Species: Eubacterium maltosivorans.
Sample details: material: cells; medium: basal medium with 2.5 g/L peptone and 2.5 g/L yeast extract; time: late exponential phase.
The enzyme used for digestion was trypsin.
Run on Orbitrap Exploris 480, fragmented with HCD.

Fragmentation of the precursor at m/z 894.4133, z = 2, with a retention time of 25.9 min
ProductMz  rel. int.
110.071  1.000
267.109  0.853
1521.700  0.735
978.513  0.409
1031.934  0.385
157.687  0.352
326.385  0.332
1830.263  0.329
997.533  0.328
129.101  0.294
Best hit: HEEADLDGLNYLENR - 60%
Peak annotations:
110.07  imm(H)
267.11  b2
978.51  y8
1521.70  y13